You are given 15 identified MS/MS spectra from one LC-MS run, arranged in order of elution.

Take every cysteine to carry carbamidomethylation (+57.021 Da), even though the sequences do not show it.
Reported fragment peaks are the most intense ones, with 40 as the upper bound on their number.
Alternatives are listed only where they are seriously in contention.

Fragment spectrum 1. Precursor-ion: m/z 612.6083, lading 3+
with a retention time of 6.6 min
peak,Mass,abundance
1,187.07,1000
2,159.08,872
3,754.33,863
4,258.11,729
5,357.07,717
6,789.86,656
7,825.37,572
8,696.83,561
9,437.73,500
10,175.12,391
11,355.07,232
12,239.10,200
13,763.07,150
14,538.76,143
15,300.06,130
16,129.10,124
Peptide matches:
1) DAAADTTNSDSRGNIGDR, probability 90%
Modified residues: none | Elemental formula: C69H114N26O33 | Explained intensity: 80% | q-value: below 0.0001 | Taxon: Myxococcus xanthus | Residues the ladder does not order: D1-A2, T6-N8, S9-D10, S11-D17
Explained peaks: 159.08 = a2 | 175.12 = y1 | 187.07 = b2 | 258.11 = b3 | 437.73 = y8++ | 538.76 = y10++ | 696.83 = y13++ | 754.33 = y14++ | 789.86 = y15++ | 825.37 = y16++

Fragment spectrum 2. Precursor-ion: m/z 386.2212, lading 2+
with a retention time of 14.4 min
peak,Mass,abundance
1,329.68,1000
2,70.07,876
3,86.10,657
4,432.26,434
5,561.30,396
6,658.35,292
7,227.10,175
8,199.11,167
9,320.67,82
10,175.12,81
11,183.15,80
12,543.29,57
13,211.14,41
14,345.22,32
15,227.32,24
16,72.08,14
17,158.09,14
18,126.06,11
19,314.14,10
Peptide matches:
1) LPESGLR, probability 99%
Modified residues: none | Elemental formula: C33H58N10O11 | Explained intensity: 99% | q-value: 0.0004 | Taxon: Myxococcus xanthus | Residues the ladder does not order: G5-L6
Explained peaks: 70.07 = P immonium | 86.10 = L/I immonium | 158.09 = y1-NH3 | 175.12 = y1 | 183.15 = a2 | 199.11 = PE-CO internal | 211.14 = b2 | 227.10 = PE internal | 314.14 = PES internal | 320.67 = y6-H2O++ | 329.68 = y6++ | 345.22 = y3 | 432.26 = y4 | 543.29 = y5-H2O | 561.30 = y5 | 658.35 = y6

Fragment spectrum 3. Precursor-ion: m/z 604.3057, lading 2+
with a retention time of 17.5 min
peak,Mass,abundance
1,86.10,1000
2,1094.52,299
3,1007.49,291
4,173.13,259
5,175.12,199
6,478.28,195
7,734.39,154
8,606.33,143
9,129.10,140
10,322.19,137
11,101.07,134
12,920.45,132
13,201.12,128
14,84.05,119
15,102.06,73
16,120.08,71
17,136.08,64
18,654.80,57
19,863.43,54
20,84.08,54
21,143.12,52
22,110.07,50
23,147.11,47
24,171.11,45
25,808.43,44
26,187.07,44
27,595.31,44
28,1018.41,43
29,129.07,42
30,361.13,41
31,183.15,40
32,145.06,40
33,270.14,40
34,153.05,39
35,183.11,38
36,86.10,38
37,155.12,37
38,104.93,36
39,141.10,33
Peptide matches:
1) ISSGEQQGVFR, probability 99%
Modified residues: none | Elemental formula: C51H82N16O18 | Explained intensity: 81% | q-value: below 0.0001 | Taxon: Myxococcus xanthus | Residues the ladder does not order: G8-V9
Explained peaks: 84.05 = E-H2O immonium | 86.10 = L/I immonium | 101.07 = Q immonium | 102.06 = E immonium | 120.08 = F immonium | 145.06 = SG internal | 173.13 = a2 | 175.12 = y1 | 183.11 = b2-H2O | 187.07 = GE internal | 201.12 = b2 | 270.14 = b3-H2O | 322.19 = y2 | 361.13 = SSGE internal | 478.28 = y4 | 595.31 = p-H2O++ | 606.33 = y5 | 734.39 = y6 | 863.43 = y7 | 920.45 = y8 | 1007.49 = y9 | 1094.52 = y10

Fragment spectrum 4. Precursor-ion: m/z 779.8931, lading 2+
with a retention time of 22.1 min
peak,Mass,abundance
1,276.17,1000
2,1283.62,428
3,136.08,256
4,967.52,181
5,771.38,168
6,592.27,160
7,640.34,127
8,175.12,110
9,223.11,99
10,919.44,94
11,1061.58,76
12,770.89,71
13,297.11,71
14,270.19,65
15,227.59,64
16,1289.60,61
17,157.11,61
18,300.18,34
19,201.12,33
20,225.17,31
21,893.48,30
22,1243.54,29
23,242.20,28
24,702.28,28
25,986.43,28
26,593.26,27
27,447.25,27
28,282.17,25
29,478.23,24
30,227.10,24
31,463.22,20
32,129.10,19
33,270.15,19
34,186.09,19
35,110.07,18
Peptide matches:
1) RIPGTDIVDNSDTR, probability 90%
Modified residues: none | Elemental formula: C63H107N21O25 | Explained intensity: 73% | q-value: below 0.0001 | Taxon: Myxococcus xanthus | Residues the ladder does not order: R1-I2, P3-D6, I7-D9, S11-D12
Explained peaks: 157.11 = y1-H2O | 175.12 = y1 | 242.20 = a2 | 270.19 = b2 | 276.17 = y2 | 478.23 = y4 | 592.27 = y5 | 640.34 = b6 | 770.89 = p-H2O++ | 771.38 = p-NH3++ | 919.44 = y8 | 967.52 = b9 | 1283.62 = b12 | 1289.60 = y12

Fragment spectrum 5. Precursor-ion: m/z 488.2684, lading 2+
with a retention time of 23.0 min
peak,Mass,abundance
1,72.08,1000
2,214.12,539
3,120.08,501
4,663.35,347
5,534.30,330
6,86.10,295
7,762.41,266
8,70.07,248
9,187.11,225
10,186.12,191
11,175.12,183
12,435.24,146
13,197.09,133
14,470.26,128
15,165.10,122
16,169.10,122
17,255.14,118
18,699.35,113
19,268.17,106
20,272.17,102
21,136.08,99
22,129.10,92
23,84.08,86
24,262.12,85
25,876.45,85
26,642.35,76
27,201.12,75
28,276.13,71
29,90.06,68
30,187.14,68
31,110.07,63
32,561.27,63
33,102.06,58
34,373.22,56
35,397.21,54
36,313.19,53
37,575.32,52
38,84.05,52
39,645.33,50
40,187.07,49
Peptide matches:
1) VNVEVYPR, probability 99%
Modified residues: none | Elemental formula: C44H70N12O13 | Explained intensity: 61% | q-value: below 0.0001 | Residues the ladder does not order: none
Explained peaks: 70.07 = P immonium | 72.08 = V immonium | 84.05 = E-H2O immonium | 102.06 = E immonium | 136.08 = Y immonium | 175.12 = y1 | 186.12 = a2 | 197.09 = b2-NH3 | 214.12 = b2 | 255.14 = y2-NH3 | 272.17 = y2 | 313.19 = b3 | 435.24 = y3 | 534.30 = y4 | 645.33 = y5-H2O | 663.35 = y5 | 762.41 = y6 | 876.45 = y7

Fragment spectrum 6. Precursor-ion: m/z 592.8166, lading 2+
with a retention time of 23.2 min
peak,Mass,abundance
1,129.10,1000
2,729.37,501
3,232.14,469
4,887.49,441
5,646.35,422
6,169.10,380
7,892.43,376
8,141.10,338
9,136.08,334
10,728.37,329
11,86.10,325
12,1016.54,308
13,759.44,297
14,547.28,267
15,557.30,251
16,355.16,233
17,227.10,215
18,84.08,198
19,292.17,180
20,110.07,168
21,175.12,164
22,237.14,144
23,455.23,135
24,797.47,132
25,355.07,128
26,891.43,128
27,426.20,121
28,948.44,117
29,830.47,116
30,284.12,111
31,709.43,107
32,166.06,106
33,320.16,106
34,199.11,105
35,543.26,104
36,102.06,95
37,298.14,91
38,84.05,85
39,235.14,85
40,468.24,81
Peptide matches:
1) APEGAIVTVDGR, probability 99%
Modified residues: none | Elemental formula: C50H85N15O18 | Explained intensity: 53% | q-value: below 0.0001 | Taxon: Myxococcus xanthus | Residues the ladder does not order: T8-D10
Explained peaks: 84.05 = E-H2O immonium | 86.10 = L/I immonium | 102.06 = E immonium | 141.10 = a2 | 169.10 = b2 | 175.12 = y1 | 199.11 = PE-CO internal | 227.10 = PE internal | 232.14 = y2 | 284.12 = PEG internal | 298.14 = b3 | 355.16 = b4 | 426.20 = b5 | 468.24 = PEGAI internal | 547.28 = y5 | 557.30 = y11++ | 646.35 = y6 | 759.44 = y7 | 830.47 = y8 | 887.49 = y9 | 1016.54 = y10

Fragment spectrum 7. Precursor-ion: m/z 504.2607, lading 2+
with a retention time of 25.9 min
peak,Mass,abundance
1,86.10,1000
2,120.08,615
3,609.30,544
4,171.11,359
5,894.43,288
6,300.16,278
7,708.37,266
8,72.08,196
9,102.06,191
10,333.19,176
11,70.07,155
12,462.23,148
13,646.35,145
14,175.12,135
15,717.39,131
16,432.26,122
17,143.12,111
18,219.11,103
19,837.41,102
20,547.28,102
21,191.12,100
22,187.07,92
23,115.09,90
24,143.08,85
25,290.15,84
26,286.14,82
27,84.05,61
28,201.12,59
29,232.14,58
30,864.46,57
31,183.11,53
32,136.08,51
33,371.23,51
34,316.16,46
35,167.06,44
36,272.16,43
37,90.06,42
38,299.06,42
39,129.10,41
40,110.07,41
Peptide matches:
1) LGEVFETGR, probability 99%
Modified residues: none | Elemental formula: C44H70N12O15 | Explained intensity: 75% | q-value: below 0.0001 | Taxon: Myxococcus xanthus | Residues the ladder does not order: none
Explained peaks: 72.08 = V immonium | 84.05 = E-H2O immonium | 86.10 = L/I immonium | 102.06 = E immonium | 120.08 = F immonium | 143.12 = a2 | 171.11 = b2 | 175.12 = y1 | 187.07 = GE internal | 232.14 = y2 | 272.16 = a3 | 286.14 = GEV internal | 300.16 = b3 | 316.16 = y3-NH3 | 333.19 = y3 | 462.23 = y4 | 609.30 = y5 | 708.37 = y6 | 837.41 = y7 | 894.43 = y8

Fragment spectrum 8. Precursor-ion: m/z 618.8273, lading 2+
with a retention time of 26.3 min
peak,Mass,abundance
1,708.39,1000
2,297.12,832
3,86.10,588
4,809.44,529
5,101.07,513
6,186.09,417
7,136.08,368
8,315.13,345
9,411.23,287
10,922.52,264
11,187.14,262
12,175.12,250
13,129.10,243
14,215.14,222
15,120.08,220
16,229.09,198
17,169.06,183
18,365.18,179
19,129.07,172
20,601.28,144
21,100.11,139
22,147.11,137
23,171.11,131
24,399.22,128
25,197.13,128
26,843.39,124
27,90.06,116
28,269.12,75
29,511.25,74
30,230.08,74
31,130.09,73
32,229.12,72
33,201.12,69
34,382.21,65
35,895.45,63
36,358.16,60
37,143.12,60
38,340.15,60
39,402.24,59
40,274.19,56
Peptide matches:
1) EGQITPSITYK, probability 99%
Modified residues: none | Elemental formula: C55H89N13O19 | Explained intensity: 74% | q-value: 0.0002 | Taxon: Myxococcus xanthus | Residues the ladder does not order: E1-Q3, P6-I8, T9-Y10
Explained peaks: 86.10 = L/I immonium | 101.07 = Q immonium | 129.10 = y1-H2O | 130.09 = y1-NH3 | 136.08 = Y immonium | 147.11 = y1 | 169.06 = b2-H2O | 186.09 = GQ internal | 187.14 = IT-CO internal | 197.13 = IT-H2O internal | 201.12 = SI internal | 215.14 = IT internal | 297.12 = b3-H2O | 315.13 = b3 | 399.22 = ITPS internal | 411.23 = y3 | 511.25 = b5-H2O | 708.39 = y6 | 809.44 = y7 | 922.52 = y8

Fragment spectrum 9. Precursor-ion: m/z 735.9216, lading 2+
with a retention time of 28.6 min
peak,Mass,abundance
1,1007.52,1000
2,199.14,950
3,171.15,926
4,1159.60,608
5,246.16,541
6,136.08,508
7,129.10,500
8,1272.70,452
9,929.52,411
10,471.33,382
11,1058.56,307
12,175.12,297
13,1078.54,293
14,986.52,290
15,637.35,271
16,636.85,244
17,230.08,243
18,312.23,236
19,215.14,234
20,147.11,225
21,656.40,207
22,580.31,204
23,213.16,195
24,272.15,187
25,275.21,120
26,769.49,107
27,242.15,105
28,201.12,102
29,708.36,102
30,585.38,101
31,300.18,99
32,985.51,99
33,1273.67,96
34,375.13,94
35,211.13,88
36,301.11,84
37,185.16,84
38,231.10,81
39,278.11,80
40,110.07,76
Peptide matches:
1) VVLTECIANPVKK, probability 99%
Modified residues: only the fixed ones | Elemental formula: C65H115N17O19S | Explained intensity: 61% | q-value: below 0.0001 | Taxon: Myxococcus xanthus | Residues the ladder does not order: P10-V11
Explained peaks: 129.10 = y1-H2O | 147.11 = y1 | 171.15 = a2 | 185.16 = VL-CO internal | 199.14 = b2 | 213.16 = VL internal | 215.14 = LT internal | 231.10 = TE internal | 275.21 = y2 | 312.23 = b3 | 471.33 = y4 | 580.31 = y10++ | 585.38 = y5 | 636.85 = y11++ | 637.35 = y11++ iso1 | 656.40 = y6 | 769.49 = y7 | 929.52 = y8 | 1058.56 = y9 | 1159.60 = y10 | 1272.70 = y11

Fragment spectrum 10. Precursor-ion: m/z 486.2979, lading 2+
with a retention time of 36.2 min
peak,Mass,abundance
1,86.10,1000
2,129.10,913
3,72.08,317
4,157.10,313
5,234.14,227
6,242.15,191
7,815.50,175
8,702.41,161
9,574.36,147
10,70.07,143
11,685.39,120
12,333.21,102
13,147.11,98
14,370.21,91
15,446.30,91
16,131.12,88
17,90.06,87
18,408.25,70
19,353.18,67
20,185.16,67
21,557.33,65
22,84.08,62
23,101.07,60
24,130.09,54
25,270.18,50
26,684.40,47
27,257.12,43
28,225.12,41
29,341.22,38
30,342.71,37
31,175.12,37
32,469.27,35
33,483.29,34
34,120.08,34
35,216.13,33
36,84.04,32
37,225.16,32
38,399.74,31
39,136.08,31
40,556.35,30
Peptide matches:
1) GVLQQLVSK, probability 99%
Modified residues: none | Elemental formula: C43H78N12O13 | Explained intensity: 88% | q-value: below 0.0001 | Taxon: Myxococcus xanthus | Residues the ladder does not order: G1-V2
Explained peaks: 72.08 = V immonium | 84.04 = Q-NH3 immonium | 84.08 = K-NH3 immonium | 86.10 = L/I immonium | 101.07 = Q immonium | 129.10 = a2 | 130.09 = y1-NH3 | 147.11 = y1 | 157.10 = b2 | 216.13 = y2-H2O | 234.14 = y2 | 242.15 = LQ internal | 257.12 = QQ internal | 270.18 = b3 | 333.21 = y3 | 341.22 = VLQ internal | 342.71 = y6-H2O++ | 370.21 = LQQ internal | 399.74 = y7-NH3++ | 408.25 = y7++ | 446.30 = y4 | 469.27 = VLQQ internal | 483.29 = LQQL internal | 556.35 = y5-H2O | 557.33 = y5-NH3 | 574.36 = y5 | 684.40 = y6-H2O | 685.39 = y6-NH3 | 702.41 = y6 | 815.50 = y7

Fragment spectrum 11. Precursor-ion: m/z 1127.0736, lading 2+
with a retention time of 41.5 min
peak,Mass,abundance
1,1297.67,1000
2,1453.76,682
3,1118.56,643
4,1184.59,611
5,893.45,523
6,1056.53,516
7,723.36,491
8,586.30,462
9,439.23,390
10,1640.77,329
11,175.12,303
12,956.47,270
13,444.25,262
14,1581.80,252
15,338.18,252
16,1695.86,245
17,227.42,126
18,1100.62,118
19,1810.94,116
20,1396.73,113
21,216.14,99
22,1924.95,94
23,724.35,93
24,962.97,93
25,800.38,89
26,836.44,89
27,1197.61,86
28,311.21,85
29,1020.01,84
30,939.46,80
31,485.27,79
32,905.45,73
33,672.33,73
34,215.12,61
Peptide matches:
1) SKLDNNQGVLQYGLHFTYR, probability 99%
Modified residues: none | Elemental formula: C101H153N29O30 | Explained intensity: 89% | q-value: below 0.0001 | Taxon: Myxococcus xanthus | Residues the ladder does not order: S1-K2
Explained peaks: 175.12 = y1 | 216.14 = b2 | 311.21 = b3-H2O | 338.18 = y2 | 439.23 = y3 | 444.25 = b4 | 586.30 = y4 | 672.33 = b6 | 723.36 = y5 | 800.38 = b7 | 836.44 = y6 | 893.45 = y7 | 905.45 = y15++ | 939.46 = b9-NH3 | 956.47 = b9 | 962.97 = y16++ | 1056.53 = y8 | 1118.56 = p-NH3++ | 1184.59 = y9 | 1197.61 = b11 | 1297.67 = y10 | 1396.73 = y11 | 1453.76 = y12 | 1581.80 = y13 | 1695.86 = y14 | 1924.95 = y16

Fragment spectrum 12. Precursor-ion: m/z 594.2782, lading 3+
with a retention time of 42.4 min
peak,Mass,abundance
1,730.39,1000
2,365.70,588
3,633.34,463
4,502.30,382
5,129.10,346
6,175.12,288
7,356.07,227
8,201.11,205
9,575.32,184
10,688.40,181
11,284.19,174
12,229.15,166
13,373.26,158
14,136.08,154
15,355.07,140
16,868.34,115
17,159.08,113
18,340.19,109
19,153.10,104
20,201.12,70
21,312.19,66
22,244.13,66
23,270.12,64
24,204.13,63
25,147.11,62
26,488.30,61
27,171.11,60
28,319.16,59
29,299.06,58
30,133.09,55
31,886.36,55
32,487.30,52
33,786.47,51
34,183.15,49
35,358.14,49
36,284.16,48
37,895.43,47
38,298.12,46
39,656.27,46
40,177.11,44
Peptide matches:
1) EWDKDETFPMEVVR, probability 90%
Modified residues: none | Elemental formula: C79H117N19O26S | Explained intensity: 50% | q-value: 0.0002 | Taxon: Myxococcus xanthus | Residues the ladder does not order: E1-F8
Explained peaks: 175.12 = y1 | 244.13 = DK internal | 298.12 = b2-H2O | 358.14 = PME internal | 365.70 = y6++ | 373.26 = y3 | 502.30 = y4 | 633.34 = y5 | 656.27 = b5-H2O | 730.39 = y6 | 886.36 = b7-H2O

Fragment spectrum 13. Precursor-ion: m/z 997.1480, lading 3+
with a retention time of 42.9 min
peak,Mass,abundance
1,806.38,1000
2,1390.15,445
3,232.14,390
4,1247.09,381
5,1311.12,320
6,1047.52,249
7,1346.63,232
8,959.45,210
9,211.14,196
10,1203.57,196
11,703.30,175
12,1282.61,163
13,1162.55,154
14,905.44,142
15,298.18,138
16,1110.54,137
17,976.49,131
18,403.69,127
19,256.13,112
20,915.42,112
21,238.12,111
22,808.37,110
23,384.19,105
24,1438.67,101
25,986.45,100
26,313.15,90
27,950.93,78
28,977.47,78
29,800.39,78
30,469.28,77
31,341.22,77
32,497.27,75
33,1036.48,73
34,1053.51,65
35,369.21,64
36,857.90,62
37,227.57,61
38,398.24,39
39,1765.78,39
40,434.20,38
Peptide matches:
1) LPSAGASGENLARPYDEVDAAVPFQSDGR, probability 99%
Modified residues: none | Elemental formula: C128H197N37O46 | Explained intensity: 86% | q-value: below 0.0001 | Taxon: Myxococcus xanthus | Residues the ladder does not order: G8-E9, L11-D16, E17-V18, P23-Q25, S26-D27, G28-R29
Explained peaks: 211.14 = b2 | 232.14 = y2 | 238.12 = PSA-H2O internal | 256.13 = PSA internal | 298.18 = b3 | 313.15 = PSAG internal | 341.22 = a4 | 369.21 = b4 | 384.19 = PSAGA internal | 403.69 = y7++ | 434.20 = y4 | 469.28 = a6 | 497.27 = b6 | 800.39 = b16++ | 806.38 = y7 | 905.44 = y8 | 959.45 = y9-NH3 | 976.49 = y9 | 1047.52 = y10 | 1053.51 = y19++ | 1110.54 = y20++ | 1162.55 = y11 | 1203.57 = y22++ | 1247.09 = y23++ | 1282.61 = y24++ | 1311.12 = y25++ | 1346.63 = y26++ | 1390.15 = y27++ | 1438.67 = y28++

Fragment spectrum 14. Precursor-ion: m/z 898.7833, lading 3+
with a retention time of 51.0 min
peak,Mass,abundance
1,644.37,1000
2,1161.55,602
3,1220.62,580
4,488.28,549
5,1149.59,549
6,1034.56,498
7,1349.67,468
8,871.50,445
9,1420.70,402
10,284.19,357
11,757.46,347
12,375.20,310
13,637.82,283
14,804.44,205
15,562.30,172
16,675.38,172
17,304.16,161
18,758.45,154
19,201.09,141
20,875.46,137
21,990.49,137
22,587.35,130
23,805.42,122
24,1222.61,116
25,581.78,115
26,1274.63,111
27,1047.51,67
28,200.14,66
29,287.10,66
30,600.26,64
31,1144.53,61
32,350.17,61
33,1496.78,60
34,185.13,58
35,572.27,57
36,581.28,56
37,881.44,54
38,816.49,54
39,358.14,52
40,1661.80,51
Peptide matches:
1) KFQSALEADGNLAEADYNLGVLAER, probability 99%
Modified residues: none | Elemental formula: C117H184N32O41 | Explained intensity: 86% | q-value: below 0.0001 | Taxon: Myxococcus xanthus | Residues the ladder does not order: K1-A5, E24-R25
Explained peaks: 185.13 = AL internal | 201.09 = EA internal | 287.10 = DGN internal | 304.16 = y2 | 358.14 = ADGN internal | 375.20 = y3 | 488.28 = y4 | 562.30 = b5 | 572.27 = b11-H2O++ | 581.28 = b11++ | 587.35 = y5 | 637.82 = b12++ | 644.37 = y6 | 675.38 = b6 | 757.46 = y7 | 804.44 = b7 | 871.50 = y8 | 875.46 = b8 | 990.49 = b9 | 1034.56 = y9 | 1047.51 = b10 | 1144.53 = b11-NH3 | 1149.59 = y10 | 1161.55 = b11 | 1220.62 = y11 | 1274.63 = b12 | 1349.67 = y12 | 1420.70 = y13

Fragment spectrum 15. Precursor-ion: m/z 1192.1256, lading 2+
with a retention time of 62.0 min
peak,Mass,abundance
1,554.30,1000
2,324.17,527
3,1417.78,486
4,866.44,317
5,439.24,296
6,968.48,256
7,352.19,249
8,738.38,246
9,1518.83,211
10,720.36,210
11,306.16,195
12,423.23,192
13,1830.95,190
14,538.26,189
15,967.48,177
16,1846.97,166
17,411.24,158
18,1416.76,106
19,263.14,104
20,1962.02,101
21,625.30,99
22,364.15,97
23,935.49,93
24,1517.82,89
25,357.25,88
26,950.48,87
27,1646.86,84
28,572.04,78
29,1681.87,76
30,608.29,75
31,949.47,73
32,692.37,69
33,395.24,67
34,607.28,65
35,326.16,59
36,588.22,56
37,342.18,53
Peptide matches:
1) VSHVDSLQTPLVTAPFHPPMLP, probability 90%
Modified residues: none | Elemental formula: C110H171N27O30S | Explained intensity: 61% | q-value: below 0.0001 | Taxon: Myxococcus xanthus | Residues the ladder does not order: V1-H3, P10-A14, P15-H17, P18-P22
Explained peaks: 306.16 = b3-H2O | 324.17 = b3 | 342.18 = y3-H2O | 395.24 = a4 | 423.23 = b4 | 439.24 = y4-H2O | 538.26 = b5 | 554.30 = y5 | 607.28 = b6-H2O | 625.30 = b6 | 720.36 = b7-H2O | 738.38 = b7 | 866.44 = b8 | 935.49 = y8 | 949.47 = b9-H2O | 950.48 = b9-H2O iso1 | 967.48 = b9 | 1416.76 = y13 | 1517.82 = y14

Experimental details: The sample was sourced from Myxococcus xanthus DK 1622. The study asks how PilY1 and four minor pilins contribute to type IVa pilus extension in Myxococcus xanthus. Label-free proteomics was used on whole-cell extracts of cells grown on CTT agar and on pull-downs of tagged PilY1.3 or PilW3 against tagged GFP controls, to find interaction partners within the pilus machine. Cells lysed in 2% SLS at 95 °C, reduced (TCEP), alkylated (iodoacetamide), acetone precipitated, trypsin digested, C18 desalted; nanoLC C18 120 min gradient on Q Exactive Plus, data-dependent MS/MS, label-free quantification (iBAQ). Experimental condition: strain: DK1622 derivative. Protein digestion was performed with trypsin.